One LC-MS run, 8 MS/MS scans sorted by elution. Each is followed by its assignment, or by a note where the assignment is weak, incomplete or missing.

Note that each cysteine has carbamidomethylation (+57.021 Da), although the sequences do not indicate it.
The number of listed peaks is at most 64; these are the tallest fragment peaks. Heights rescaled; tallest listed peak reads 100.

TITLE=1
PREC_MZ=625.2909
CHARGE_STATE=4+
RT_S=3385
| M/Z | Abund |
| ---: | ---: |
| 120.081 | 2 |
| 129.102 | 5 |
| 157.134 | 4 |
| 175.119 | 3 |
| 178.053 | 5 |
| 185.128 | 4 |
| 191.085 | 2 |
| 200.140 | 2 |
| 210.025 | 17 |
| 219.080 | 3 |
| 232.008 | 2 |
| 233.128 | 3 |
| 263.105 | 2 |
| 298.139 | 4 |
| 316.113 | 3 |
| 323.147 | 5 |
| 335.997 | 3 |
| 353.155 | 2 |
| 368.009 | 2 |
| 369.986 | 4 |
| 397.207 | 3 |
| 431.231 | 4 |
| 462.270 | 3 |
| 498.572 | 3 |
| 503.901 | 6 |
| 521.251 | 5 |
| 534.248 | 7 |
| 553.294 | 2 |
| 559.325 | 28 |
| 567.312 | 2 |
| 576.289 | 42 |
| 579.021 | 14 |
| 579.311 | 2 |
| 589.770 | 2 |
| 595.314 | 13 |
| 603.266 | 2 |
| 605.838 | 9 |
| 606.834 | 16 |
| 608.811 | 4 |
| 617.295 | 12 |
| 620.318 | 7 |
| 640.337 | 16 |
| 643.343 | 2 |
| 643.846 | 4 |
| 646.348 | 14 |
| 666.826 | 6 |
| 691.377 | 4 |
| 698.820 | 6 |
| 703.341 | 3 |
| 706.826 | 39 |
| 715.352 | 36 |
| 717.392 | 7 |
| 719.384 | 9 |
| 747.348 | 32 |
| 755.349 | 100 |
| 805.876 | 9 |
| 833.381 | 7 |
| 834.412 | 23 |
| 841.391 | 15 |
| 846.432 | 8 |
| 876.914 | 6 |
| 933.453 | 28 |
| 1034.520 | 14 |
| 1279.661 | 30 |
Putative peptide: ALVM[Oxidation]ADEAATPYAARPM[Dioxidation]DHYTR, fair
Observed mass: 2497.134 Da
Peak labels: [(755.349, "y(12)^2+"), (576.289, "y(4)"), (706.826, "y(11)^2+"), (841.391, "y(14)^2+"), (617.295, "b(6)"), (805.876, "y(13)^2+"), (833.381, "precursor^3+"), (503.901, "y(12)^3+"), (876.914, "y(15)^2+"), (431.231, "b(4)"), (185.128, "b(2)"), (157.134, "a(2)"), (316.113, "int ADE"), (175.119, "y(1)"), (553.294, "b(6)-CH4SO"), (589.770, "y(9)^2+")]

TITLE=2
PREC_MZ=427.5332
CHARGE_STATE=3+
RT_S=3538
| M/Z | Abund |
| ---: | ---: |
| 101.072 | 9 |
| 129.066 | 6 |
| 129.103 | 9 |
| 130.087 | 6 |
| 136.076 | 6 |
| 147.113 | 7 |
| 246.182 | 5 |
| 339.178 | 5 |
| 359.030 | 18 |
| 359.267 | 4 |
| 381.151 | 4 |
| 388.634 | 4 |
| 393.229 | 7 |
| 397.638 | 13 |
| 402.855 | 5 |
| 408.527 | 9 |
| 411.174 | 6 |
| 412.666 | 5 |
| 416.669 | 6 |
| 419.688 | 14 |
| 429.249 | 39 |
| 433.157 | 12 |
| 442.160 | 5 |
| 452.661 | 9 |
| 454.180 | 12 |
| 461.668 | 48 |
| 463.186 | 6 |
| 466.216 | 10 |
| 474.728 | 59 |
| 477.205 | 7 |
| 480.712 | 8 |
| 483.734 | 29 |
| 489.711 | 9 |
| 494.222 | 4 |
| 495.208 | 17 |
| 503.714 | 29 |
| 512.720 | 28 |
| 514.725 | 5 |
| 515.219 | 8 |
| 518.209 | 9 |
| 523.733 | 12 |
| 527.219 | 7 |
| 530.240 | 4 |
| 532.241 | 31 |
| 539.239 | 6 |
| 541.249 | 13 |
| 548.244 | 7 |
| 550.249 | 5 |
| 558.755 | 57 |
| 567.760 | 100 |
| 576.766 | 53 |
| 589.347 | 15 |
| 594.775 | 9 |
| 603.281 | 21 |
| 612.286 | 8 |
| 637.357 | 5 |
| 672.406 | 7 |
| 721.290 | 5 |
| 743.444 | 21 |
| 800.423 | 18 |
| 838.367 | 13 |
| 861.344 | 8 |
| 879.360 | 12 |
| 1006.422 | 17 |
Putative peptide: GAADKYYDLVK and a calcium ion in place of two protons (+37.947 Da), position not fixed by the fragments, good
Source protein: Uncharacterized protein (CHLRE_09g405500v5, A0A2K3DF70); Species: Chlamydomonas reinhardtii; Observed mass: 1279.578 Da
Peak labels: [(567.760, "y(9)-H2O^2+"), (474.728, "y(7)-H2O^2+"), (576.766, "y(9)^2+"), (461.668, "b(8)^2+"), (532.241, "y(8)-H2O^2+"), (483.734, "y(7)^2+"), (603.281, "y(10)-H2O^2+"), (495.208, "y(4)-NH3"), (419.688, "y(6)^2+"), (541.249, "y(8)^2+"), (838.367, "y(6)"), (452.661, "b(8)-H2O^2+"), (408.527, "y(10)^3+"), (101.072, "a(2)"), (129.103, "y(1)-H2O"), (518.209, "b(9)^2+"), (612.286, "y(10)^2+"), (147.113, "y(1)"), (136.076, "immonium Y"), (130.087, "y(1)-NH3"), (411.174, "y(6)-NH3^2+"), (129.066, "b(2)"), (246.182, "y(2)"), (359.267, "y(3)")]

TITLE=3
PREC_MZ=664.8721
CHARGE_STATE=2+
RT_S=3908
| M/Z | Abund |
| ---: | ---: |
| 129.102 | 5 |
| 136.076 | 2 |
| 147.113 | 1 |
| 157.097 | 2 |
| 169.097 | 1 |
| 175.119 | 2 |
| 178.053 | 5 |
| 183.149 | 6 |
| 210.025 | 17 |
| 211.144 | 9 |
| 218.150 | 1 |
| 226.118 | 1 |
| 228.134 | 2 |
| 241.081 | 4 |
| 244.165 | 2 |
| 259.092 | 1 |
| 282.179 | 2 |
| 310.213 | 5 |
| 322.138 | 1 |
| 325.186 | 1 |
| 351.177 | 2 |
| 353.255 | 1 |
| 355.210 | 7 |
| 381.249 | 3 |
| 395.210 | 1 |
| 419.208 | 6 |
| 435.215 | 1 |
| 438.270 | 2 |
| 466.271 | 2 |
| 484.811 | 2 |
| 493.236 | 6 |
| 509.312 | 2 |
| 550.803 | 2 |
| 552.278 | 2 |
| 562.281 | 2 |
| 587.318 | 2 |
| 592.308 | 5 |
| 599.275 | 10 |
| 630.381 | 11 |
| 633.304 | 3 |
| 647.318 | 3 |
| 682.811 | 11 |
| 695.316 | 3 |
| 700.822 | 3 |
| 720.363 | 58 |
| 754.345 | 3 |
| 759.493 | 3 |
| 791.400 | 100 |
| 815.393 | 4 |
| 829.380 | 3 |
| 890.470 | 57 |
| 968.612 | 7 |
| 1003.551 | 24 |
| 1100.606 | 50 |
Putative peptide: GVAPLVAGAVSSSRG with an M+1 precursor, firm
Modifications: none; Formula: C56H98N18O19; Source protein: Amine oxidase domain-containing protein (CHLRE_16g686400v5, A0A2K3CUP7); Species: Chlamydomonas reinhardtii; Observed mass: 1327.730 Da (M+1 peak)
Peak labels: [(791.400, "y(9)"), (720.363, "y(8)"), (890.470, "y(10)"), (1100.606, "y(12)"), (1003.551, "y(11)"), (211.144, "int PL"), (493.236, "y(5)"), (183.149, "int PL-CO"), (129.102, "a(2)"), (592.308, "y(6)"), (310.213, "int PLV"), (381.249, "int VAPL"), (228.134, "b(3)"), (157.097, "b(2)"), (550.803, "y(12)^2+"), (282.179, "int APL"), (438.270, "b(5)"), (169.097, "int AP"), (325.186, "b(4)")]

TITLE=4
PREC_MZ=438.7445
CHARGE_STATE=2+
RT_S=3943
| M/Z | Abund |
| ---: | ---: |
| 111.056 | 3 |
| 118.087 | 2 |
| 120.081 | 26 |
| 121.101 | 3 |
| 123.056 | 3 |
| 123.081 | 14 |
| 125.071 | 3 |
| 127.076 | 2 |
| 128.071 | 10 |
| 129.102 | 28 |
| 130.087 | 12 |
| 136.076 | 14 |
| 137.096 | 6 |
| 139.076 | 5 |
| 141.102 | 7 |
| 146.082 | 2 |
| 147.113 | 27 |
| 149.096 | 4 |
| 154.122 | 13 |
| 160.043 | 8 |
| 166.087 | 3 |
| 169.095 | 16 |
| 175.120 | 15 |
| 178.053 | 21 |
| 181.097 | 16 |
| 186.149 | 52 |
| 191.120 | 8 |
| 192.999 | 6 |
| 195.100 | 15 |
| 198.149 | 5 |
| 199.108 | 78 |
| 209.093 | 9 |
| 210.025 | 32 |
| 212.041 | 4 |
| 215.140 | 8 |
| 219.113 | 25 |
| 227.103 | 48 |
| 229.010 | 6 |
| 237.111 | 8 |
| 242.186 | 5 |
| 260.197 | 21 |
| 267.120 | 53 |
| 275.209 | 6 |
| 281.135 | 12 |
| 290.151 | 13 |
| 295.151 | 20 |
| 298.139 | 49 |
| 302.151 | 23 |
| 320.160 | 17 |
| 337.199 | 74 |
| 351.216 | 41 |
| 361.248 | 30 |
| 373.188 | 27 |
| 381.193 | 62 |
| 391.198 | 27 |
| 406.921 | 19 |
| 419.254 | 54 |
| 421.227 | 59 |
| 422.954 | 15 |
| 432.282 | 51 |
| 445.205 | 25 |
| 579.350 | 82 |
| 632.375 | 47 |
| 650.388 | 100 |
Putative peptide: [Delta:H(2)C(2)]-EAAFATLK, good
Modifications: an acetaldehyde adduct on the N-terminus; Source protein: Betaine lipid synthase (BTA1, Q6DN05); Species: Chlamydomonas reinhardtii; Observed mass: 875.474 Da
Peak labels: [(650.388, "y(6)"), (579.350, "y(5)"), (199.108, "a(2)"), (432.282, "y(4)"), (298.139, "b(3)"), (227.103, "b(2)"), (632.375, "y(6)-H2O"), (361.248, "y(3)"), (129.102, "y(1)-H2O"), (147.113, "y(1)"), (391.198, "int AFAT"), (120.081, "immonium F"), (445.205, "b(4)"), (219.113, "int AF"), (302.151, "int FAT-H2O"), (260.197, "y(2)"), (320.160, "int FAT"), (290.151, "int AAF"), (130.087, "y(1)-NH3"), (128.071, "a(1)"), (209.093, "b(2)-H2O"), (215.140, "int TL"), (191.120, "int AF-CO"), (242.186, "y(2)-H2O")]

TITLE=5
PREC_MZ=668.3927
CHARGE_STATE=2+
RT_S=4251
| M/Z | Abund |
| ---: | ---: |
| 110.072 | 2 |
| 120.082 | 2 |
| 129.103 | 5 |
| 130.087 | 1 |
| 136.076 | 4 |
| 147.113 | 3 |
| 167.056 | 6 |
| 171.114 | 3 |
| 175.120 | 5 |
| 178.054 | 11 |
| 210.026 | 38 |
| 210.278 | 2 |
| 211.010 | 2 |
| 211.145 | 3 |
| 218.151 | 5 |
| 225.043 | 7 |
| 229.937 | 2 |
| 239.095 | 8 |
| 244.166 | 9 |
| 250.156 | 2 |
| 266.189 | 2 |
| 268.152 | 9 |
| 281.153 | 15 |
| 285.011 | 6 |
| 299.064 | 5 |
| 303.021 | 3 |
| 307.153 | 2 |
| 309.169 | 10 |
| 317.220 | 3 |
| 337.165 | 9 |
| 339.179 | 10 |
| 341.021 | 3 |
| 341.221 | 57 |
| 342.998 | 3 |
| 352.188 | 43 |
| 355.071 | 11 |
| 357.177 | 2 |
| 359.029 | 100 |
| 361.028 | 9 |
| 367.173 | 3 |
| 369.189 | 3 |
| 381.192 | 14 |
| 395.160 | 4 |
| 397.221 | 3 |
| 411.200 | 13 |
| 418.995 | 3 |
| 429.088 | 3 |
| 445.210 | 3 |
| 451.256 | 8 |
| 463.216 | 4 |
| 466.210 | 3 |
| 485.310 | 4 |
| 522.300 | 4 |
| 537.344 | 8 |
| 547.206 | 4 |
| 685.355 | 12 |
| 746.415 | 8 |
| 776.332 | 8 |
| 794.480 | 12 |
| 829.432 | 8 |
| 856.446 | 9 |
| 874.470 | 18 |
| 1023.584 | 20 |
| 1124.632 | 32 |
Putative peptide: LPTSAASGLPVPPK with an M+1 precursor, good
Modifications: none; Formula: C61H103N15O18; Source protein: DUF676 domain-containing protein (CHLRE_05g233850v5, A0A2K3DRS6); Species: Chlamydomonas reinhardtii; Observed mass: 1334.771 Da (M+1 peak)
Peak labels: [(341.221, "y(3)"), (1124.632, "y(12)"), (1023.584, "y(11)"), (794.480, "y(8)"), (685.355, "b(8)"), (244.166, "y(2)"), (537.344, "y(5)"), (129.103, "y(1)-H2O"), (211.145, "b(2)"), (147.113, "y(1)"), (357.177, "int PTSA"), (130.087, "y(1)-NH3")]

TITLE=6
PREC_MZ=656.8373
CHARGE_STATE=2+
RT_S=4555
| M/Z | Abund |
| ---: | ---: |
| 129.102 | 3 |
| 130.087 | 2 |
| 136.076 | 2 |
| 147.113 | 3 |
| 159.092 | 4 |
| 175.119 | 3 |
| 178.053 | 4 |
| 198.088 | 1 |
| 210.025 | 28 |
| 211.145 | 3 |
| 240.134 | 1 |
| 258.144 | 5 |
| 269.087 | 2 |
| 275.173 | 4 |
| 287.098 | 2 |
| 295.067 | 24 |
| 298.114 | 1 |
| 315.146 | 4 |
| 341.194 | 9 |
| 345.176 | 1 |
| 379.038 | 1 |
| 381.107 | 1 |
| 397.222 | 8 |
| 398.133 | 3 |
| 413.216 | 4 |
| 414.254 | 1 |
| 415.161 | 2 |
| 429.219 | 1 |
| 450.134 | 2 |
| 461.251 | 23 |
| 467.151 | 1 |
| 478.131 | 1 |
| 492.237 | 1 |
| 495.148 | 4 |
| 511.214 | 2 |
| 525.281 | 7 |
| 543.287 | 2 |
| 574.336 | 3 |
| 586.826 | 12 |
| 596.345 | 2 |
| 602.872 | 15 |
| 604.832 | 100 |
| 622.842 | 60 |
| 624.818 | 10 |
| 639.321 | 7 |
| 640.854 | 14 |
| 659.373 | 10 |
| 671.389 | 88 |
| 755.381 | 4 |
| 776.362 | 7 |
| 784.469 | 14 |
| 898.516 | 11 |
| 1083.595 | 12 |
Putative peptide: NN[Deamidated]GQNLPLWQK, good
Modifications: deamidation on N2; Formula: C58H89N17O18; Source protein: Mitochondrial substrate carrier protein (CHLRE_16g672650v5, A0A2K3CVN0); Species: Chlamydomonas reinhardtii; Observed mass: 1311.660 Da
Peak labels: [(671.389, "y(5)"), (461.251, "y(3)"), (784.469, "y(6)"), (1083.595, "y(9)"), (898.516, "y(7)"), (397.222, "int PLW"), (525.281, "int PLWQ"), (258.144, "y(2)-NH3"), (159.092, "immonium W"), (413.216, "int GQNL"), (275.173, "y(2)"), (574.336, "y(4)"), (398.133, "b(4)-NH3"), (129.102, "y(1)-H2O"), (147.113, "y(1)"), (287.098, "b(3)"), (269.087, "b(3)-H2O"), (415.161, "b(4)"), (130.087, "y(1)-NH3")]

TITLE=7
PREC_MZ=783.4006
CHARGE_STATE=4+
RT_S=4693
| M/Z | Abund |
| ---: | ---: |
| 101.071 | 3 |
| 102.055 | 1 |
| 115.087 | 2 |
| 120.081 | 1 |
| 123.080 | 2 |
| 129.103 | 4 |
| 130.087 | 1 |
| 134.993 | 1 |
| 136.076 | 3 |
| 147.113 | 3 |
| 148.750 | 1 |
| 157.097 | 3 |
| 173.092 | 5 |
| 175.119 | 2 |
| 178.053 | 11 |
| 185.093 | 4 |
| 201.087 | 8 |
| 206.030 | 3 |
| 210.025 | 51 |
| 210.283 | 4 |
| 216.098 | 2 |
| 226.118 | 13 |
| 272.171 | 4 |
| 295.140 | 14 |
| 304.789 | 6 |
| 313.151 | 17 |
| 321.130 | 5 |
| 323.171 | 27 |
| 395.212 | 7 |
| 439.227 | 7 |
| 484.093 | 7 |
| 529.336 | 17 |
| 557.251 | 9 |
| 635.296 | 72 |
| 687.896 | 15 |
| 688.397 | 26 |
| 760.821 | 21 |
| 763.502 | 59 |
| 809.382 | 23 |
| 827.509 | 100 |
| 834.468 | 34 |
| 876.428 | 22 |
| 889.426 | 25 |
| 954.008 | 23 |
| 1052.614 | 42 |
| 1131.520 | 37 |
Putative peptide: SPAGGHQPPSSQPSQPSQPPQPQPPM[Oxidation]LLIK with an M+1 precursor, good
Modifications: oxidation on M26; Formula: C137H217N39O43S; Observed mass: 3129.573 Da (M+1 peak)
Peak labels: [(827.509, "y(7)"), (635.296, "b(7)"), (1052.614, "y(9)"), (1131.520, "b(12)"), (323.171, "int QPP"), (688.397, "y(12)^2+ M+1"), (313.151, "b(4)"), (687.896, "y(12)^2+"), (295.140, "b(4)-H2O"), (226.118, "int QP"), (129.103, "y(1)-H2O"), (185.093, "b(2)"), (147.113, "y(1)"), (101.071, "immonium Q"), (157.097, "a(2)"), (216.098, "int SQ"), (130.087, "y(1)-NH3")]

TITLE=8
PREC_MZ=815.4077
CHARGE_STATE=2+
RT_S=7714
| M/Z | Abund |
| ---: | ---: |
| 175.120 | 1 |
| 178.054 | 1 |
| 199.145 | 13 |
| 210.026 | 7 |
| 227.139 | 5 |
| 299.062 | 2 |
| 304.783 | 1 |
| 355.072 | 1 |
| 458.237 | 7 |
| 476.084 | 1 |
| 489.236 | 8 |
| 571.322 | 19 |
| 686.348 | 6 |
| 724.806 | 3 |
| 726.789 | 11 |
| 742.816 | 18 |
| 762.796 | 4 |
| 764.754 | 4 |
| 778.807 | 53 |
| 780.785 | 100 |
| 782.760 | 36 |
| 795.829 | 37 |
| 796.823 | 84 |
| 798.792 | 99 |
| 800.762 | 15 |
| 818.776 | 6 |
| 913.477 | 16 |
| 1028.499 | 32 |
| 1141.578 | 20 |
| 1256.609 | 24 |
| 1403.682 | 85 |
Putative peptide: [Delta:H(2)C(2)]-SIFDIDNIDIGPER, tentative
Observed mass: 1628.801 Da
Peak labels: [(1403.682, "y(12)"), (1028.499, "y(9)"), (1256.609, "y(11)"), (1141.578, "y(10)"), (571.322, "y(5)"), (913.477, "y(8)"), (199.145, "a(2)"), (489.236, "b(4)"), (458.237, "y(4)"), (686.348, "y(6)"), (227.139, "b(2)"), (175.120, "y(1)")]

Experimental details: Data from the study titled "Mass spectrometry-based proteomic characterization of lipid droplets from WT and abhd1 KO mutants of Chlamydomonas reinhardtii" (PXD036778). Sampled organism(s): Chlamydomonas reinhardtii. Sample details: material: isolated lipid droplets; treatment: nitrogen starvation; genotype: abhd1-1 knockout. The digesting enzyme was trypsin. What were the spectra measured on? Q Exactive HF.